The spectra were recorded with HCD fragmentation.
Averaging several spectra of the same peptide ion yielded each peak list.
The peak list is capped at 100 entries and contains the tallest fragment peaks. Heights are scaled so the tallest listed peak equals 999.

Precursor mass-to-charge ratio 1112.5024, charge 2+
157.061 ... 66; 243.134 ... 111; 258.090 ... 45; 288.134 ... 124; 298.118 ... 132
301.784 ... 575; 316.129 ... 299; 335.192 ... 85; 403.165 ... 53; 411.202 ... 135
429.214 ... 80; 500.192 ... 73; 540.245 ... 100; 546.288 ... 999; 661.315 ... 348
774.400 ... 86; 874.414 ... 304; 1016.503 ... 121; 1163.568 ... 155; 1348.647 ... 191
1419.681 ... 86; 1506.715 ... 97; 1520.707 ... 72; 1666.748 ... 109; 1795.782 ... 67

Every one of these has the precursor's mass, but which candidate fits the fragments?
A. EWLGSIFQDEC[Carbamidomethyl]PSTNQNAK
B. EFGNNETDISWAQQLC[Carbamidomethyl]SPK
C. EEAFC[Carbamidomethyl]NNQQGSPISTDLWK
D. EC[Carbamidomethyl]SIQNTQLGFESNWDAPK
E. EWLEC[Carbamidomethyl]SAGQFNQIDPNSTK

E. Matches among the b and y ions: 3 for A, 0 for B, 1 for C, 0 for D and 13 for E.

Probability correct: 99%
Peaks accounted for: 243.134 LE internal, 288.134 a2, 298.118 b2-18, 316.129 b2, 335.192 y3, 403.165 LEC[Carbamidomethyl] internal, 411.202 b3-18, 429.214 b3, 540.245 b4-18, 546.288 y5, 661.315 y6, 774.400 y7, 1016.503 y9, 1163.568 y10, 1348.647 y12, 1419.681 y13, 1506.715 y14, 1666.748 y15, 1795.782 y16